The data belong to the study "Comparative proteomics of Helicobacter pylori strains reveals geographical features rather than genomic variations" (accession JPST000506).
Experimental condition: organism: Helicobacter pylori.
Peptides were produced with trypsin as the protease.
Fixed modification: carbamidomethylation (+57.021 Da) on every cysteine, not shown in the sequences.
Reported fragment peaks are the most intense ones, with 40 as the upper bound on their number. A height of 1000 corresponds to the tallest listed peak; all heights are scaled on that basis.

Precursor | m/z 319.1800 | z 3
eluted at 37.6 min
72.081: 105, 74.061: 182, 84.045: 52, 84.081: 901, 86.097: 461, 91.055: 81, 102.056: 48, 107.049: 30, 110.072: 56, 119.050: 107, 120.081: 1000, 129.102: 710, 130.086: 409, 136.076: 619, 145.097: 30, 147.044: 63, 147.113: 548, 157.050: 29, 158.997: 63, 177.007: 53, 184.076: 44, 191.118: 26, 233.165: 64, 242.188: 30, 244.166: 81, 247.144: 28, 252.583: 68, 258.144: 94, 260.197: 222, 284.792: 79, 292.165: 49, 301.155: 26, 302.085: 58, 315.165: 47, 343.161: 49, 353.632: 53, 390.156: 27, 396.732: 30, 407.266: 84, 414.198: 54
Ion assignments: y1++ = 74.06; imm K-NH3 = 84.08; imm L/I = 86.10; imm F = 120.08; y1-H2O+ = 129.10; y1-NH3+ = 130.09; imm Y = 136.08; y1+ = 147.11; y2-H2O+ = 242.19; y2+ = 260.20; b2+ = 292.17; int. KAD = 315.17; y7++ = 396.73; y3+ = 407.27
Suggested sequence: YKADAFLK, 99%
Calculated mass: 954.5175 Da
Mass error: +0.7 ppm
Bonds covered: 5 of 7
Order not shown by the fragments: A3-A5